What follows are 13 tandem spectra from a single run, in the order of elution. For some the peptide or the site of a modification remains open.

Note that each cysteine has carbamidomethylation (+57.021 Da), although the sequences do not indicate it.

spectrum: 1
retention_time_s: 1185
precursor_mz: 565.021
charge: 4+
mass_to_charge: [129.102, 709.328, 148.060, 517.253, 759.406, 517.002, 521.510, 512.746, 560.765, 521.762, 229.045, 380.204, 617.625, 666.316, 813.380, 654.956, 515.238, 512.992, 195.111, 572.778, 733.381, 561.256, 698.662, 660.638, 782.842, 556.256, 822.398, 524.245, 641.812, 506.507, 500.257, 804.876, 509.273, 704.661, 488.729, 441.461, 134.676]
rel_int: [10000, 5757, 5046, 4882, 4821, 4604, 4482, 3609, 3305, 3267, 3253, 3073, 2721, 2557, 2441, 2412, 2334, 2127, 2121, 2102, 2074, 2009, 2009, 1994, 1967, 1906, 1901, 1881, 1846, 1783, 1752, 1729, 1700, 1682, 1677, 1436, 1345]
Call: KNRTQEQCVHNETKNELE
Est. probability: 90%
Fragment matches:
m/z 148.060: y1
m/z 488.729: y8^2+
m/z 560.765: precursor-NH3^4+
m/z 572.778: b9^2+
m/z 666.316: b16^3+
m/z 733.381: y6
m/z 804.876: b13-NH3^2+
m/z 813.380: b13^2+

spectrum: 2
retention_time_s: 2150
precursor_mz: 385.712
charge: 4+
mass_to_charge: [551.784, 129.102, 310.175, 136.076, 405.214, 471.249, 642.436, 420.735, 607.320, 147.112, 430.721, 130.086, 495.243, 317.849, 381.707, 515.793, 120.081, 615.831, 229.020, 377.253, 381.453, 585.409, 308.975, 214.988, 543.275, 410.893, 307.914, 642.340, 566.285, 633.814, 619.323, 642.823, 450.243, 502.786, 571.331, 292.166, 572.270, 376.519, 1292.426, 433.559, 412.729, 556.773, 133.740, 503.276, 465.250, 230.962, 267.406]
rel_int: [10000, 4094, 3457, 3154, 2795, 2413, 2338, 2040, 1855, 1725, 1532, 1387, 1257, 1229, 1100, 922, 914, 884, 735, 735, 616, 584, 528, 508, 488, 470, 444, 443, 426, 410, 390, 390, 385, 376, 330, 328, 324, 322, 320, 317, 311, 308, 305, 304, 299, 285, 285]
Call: no reliable match

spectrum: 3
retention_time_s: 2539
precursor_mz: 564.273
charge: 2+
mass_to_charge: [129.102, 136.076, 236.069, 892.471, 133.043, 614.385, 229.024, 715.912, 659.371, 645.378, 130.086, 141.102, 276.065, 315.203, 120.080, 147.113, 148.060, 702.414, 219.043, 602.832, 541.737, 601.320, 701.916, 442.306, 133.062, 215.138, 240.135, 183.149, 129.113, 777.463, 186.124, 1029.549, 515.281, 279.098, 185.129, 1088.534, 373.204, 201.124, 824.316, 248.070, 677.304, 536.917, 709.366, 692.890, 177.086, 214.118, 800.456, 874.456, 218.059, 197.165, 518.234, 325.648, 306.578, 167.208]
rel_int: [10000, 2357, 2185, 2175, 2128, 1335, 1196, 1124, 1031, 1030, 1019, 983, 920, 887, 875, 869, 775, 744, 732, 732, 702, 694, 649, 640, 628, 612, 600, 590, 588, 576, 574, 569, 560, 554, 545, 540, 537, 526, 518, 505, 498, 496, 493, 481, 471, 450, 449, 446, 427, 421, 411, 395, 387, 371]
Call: KLTVTAYDCG
Est. probability: 90%
Fragment matches:
m/z 133.043: Imm-C(cam)
m/z 136.076: Imm-Y
m/z 218.059: y2-H2O
m/z 236.069: y2
m/z 442.306: b4
m/z 614.385: b6
m/z 777.463: b7
m/z 874.456: b8-H2O
m/z 892.471: b8

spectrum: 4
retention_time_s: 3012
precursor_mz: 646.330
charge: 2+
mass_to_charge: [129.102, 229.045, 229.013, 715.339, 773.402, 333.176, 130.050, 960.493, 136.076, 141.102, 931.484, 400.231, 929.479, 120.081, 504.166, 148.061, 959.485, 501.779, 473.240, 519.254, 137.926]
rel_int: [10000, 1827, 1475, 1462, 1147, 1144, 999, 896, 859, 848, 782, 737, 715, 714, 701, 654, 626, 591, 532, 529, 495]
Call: KTILSDDWKDA
Est. probability: 60%
Fragment matches:
m/z 333.176: y3
m/z 519.254: y4
m/z 773.402: b7
m/z 931.484: a8
m/z 959.485: b8

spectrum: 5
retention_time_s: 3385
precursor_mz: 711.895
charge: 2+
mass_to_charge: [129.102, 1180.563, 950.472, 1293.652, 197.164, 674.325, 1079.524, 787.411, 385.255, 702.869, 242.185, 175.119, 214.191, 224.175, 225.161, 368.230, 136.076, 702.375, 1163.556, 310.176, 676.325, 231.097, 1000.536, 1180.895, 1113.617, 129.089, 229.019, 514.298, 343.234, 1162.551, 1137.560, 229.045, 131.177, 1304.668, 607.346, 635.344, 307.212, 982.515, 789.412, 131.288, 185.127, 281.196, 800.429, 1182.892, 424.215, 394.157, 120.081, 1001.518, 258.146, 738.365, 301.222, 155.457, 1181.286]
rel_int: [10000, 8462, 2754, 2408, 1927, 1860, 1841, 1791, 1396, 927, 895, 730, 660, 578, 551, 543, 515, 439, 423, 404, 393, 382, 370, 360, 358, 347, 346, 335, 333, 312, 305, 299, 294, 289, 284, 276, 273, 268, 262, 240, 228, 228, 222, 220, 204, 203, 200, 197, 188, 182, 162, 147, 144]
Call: KLLSNDEVTIKY
Est. probability: 90%
Fragment matches:
m/z 136.076: Imm-Y
m/z 214.191: a2
m/z 224.175: b2-H2O
m/z 225.161: b2-NH3
m/z 242.185: b2
m/z 310.176: y2
m/z 800.429: b7
m/z 982.515: b9-H2O
m/z 1000.536: b9
m/z 1113.617: b10
Probable second peptide in the scan: KITEYLCEPLR (2+), giving y1 175.119, b3 343.234, y3 385.255, y4 514.298, b5 635.344, y6 787.411, y7 950.472, y8 1079.524, y9 1180.563, y10 1293.652

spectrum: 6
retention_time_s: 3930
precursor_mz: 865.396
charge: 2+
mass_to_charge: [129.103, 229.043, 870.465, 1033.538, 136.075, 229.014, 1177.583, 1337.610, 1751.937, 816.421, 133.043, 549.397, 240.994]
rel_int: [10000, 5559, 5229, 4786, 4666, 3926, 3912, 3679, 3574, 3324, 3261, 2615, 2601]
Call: KASLNGADIYSGCCTL
Est. probability: 90%
Fragment matches:
m/z 133.043: Imm-C(cam)
m/z 136.075: Imm-Y
m/z 870.465: b9
m/z 1033.538: b10
m/z 1177.583: b12
m/z 1337.610: b13

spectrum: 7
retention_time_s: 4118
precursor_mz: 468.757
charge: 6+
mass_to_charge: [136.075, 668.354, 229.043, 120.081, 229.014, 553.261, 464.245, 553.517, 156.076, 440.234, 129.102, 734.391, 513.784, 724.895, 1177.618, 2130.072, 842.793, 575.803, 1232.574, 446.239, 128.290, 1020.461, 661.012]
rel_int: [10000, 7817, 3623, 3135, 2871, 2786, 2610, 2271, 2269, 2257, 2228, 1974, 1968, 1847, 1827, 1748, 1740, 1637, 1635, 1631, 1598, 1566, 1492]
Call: KNLRVGSHITGGDIYGIVSENSLIKH
Est. probability: 60%
Fragment matches:
m/z 136.075: Imm-Y
m/z 156.076: y1
m/z 464.245: y8^2+
m/z 513.784: y9^2+
m/z 668.354: b13^2+
m/z 724.895: b14^2+

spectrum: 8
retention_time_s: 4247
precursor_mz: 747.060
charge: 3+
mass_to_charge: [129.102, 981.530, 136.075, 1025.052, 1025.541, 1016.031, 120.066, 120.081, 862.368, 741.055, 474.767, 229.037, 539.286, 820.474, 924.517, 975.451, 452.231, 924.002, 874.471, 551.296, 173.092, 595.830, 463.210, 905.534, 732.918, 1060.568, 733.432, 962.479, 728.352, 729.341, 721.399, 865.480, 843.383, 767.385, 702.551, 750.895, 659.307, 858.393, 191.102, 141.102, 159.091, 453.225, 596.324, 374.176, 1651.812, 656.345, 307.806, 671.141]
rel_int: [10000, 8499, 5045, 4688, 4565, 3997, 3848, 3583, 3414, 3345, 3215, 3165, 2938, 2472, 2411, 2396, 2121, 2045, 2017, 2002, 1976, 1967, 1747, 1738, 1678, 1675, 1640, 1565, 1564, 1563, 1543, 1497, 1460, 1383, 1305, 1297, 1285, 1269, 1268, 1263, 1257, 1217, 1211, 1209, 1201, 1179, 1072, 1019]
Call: KEGHVGLVQELLGRGSSVDSAT
Est. probability: 99%
Fragment matches:
m/z 120.066: y1
m/z 173.092: y2-H2O
m/z 191.102: y2
m/z 452.231: b4
m/z 474.767: b9^2+
m/z 539.286: b10^2+
m/z 551.296: b5
m/z 595.830: b11^2+
m/z 721.399: b7
m/z 741.055: precursor-H2O^3+
m/z 750.895: y15-H2O^2+
m/z 820.474: b8
m/z 865.480: b17-H2O^2+
m/z 874.471: b17^2+
m/z 924.002: b18^2+
m/z 981.530: b19^2+
m/z 1016.031: b20-H2O^2+
m/z 1025.052: b20^2+
m/z 1060.568: b21^2+

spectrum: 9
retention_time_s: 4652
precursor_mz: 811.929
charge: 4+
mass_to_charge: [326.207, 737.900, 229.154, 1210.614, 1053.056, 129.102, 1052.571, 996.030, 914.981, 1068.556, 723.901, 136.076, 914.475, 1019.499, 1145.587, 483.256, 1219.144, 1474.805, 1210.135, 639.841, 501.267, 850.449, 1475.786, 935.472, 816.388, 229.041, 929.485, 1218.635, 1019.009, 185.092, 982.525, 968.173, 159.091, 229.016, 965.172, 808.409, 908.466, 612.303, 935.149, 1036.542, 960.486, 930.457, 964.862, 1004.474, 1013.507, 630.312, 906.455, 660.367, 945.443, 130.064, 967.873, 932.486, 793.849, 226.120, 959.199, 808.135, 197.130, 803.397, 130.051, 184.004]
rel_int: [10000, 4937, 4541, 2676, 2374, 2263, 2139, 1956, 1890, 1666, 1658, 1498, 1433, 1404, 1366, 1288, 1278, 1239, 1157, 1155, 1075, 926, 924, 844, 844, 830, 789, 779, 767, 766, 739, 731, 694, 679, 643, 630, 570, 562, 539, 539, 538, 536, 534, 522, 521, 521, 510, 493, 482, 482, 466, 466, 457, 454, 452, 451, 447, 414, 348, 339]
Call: KLLLHCEGRGNPVPQQYLWEKEGSVPPL
Est. probability: 90%
Fragment matches:
m/z 136.076: Imm-Y
m/z 159.091: Imm-W
m/z 197.130: PV internal
m/z 226.120: PQ internal
m/z 229.154: y2
m/z 326.207: y3
m/z 639.841: b11^2+
m/z 737.900: b13^2+
m/z 850.449: b15^2+
m/z 914.475: b16^2+
m/z 914.981: b16^2+ M+1
m/z 996.030: b17^2+
m/z 1052.571: b18^2+
m/z 1145.587: b19^2+
m/z 1210.135: b20^2+
m/z 1474.805: b13

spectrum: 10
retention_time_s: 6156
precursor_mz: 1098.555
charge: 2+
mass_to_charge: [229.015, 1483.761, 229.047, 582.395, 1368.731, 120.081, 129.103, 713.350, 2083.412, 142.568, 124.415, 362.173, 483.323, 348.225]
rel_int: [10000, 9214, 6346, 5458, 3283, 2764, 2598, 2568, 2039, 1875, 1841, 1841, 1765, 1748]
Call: KQILVGDIGDTVEDPYTSFV
Est. probability: 60%
Fragment matches:
m/z 120.081: Imm-F
m/z 362.173: PYT internal
m/z 483.323: b4
m/z 582.395: b5
m/z 713.350: y6
m/z 1368.731: b13
m/z 1483.761: b14

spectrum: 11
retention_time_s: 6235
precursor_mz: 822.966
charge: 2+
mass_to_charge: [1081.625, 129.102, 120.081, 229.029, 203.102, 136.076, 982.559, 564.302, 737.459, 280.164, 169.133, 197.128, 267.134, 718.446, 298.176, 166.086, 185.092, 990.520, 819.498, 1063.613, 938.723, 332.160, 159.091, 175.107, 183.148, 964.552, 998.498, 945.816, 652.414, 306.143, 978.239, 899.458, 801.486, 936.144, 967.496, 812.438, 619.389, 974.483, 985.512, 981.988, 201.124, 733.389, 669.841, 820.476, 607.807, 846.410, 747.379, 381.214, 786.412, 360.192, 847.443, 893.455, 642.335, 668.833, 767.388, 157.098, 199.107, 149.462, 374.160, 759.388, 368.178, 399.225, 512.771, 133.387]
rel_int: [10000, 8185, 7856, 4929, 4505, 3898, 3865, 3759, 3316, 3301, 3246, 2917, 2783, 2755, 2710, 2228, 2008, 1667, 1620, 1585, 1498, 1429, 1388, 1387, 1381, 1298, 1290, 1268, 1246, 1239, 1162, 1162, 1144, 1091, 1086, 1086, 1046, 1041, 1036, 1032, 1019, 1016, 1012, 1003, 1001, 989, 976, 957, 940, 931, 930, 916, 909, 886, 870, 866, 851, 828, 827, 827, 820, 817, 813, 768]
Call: KLYTLVTYVPVTTF
Est. probability: 99%
Fragment matches:
m/z 120.081: Imm-F
m/z 136.076: Imm-Y
m/z 166.086: y1
m/z 267.134: y2
m/z 280.164: PVT-H2O internal
m/z 298.176: PVT internal
m/z 360.192: YVP internal
m/z 368.178: y3
m/z 399.225: PVTT internal
m/z 564.302: y5
m/z 619.389: b5
m/z 718.446: b6
m/z 801.486: b7-H2O
m/z 819.498: b7
m/z 964.552: b8-H2O
m/z 982.559: b8
m/z 1063.613: b9-H2O
m/z 1081.625: b9

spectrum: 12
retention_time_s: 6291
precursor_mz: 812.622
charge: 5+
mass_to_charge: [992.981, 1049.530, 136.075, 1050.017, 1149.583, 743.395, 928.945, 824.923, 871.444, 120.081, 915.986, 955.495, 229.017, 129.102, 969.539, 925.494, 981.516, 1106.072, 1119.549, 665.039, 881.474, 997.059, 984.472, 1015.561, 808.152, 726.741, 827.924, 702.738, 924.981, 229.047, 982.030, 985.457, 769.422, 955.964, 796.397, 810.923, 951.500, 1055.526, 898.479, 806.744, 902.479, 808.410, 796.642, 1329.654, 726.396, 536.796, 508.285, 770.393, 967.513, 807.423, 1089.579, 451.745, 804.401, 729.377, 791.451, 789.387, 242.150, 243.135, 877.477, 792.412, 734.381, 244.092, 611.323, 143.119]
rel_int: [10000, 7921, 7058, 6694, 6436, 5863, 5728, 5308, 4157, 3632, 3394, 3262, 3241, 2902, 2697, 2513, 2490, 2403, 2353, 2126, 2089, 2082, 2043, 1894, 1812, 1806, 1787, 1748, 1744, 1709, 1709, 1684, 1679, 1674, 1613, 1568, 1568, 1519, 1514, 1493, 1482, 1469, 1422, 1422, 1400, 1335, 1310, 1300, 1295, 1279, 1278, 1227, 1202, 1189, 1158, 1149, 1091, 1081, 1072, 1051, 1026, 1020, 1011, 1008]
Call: KRNDFQLIGIQDGYLSLLQDSGEVREDLRLPEGDLG
Est. probability: 90%
Fragment matches:
m/z 120.081: Imm-F
m/z 136.075: Imm-Y
m/z 242.150: QL internal
m/z 244.092: QD internal
m/z 451.745: b7^2+
m/z 508.285: b8^2+
m/z 536.796: b9^2+
m/z 734.381: b13-H2O^2+
m/z 743.395: b13^2+
m/z 789.387: b6
m/z 824.923: b14^2+
m/z 827.924: y15^2+
m/z 871.444: y16^2+
m/z 881.474: b15^2+
m/z 902.479: b7
m/z 915.986: b16-H2O^2+
m/z 924.981: b16^2+
m/z 928.945: y17^2+
m/z 969.539: y9
m/z 981.516: b17^2+
m/z 984.472: y18-NH3^2+
m/z 992.981: y18^2+
m/z 1015.561: b8
m/z 1049.530: y19^2+
m/z 1106.072: y20^2+
m/z 1149.583: y21^2+

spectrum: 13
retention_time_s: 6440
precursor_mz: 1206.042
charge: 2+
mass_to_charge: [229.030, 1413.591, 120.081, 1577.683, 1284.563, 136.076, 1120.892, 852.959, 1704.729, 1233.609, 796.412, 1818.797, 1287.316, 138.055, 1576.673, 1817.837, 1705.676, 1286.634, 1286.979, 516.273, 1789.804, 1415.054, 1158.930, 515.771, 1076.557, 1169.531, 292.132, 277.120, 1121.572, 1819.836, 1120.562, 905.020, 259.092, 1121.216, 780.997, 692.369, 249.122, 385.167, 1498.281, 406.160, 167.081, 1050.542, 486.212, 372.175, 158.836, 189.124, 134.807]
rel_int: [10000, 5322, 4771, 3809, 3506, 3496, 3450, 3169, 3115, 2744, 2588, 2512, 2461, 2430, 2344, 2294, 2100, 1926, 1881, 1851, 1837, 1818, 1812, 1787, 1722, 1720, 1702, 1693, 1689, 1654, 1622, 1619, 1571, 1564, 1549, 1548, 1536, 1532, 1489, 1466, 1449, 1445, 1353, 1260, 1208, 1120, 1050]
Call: [Acetyl]-ASTTTCTRFTDEYQLFEELG
Est. probability: 90%
Fragment matches:
m/z 120.081: Imm-F
m/z 136.076: Imm-Y
m/z 189.124: y2
m/z 1169.531: b10
m/z 1284.563: b11
m/z 1413.591: b12
m/z 1576.673: b13
m/z 1577.683: b13 M+1
m/z 1704.729: b14
m/z 1817.837: b15

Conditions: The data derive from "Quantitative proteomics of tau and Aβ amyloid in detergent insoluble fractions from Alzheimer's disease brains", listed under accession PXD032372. This one is from Homo sapiens. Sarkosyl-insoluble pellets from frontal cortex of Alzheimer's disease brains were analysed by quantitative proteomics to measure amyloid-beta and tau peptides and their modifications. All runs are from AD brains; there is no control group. Sample conditions: material: frontal cortex; clinical group: Alzheimer's disease. Digestion enzyme: Lys-N. Instrument: Orbitrap Eclipse, HCD.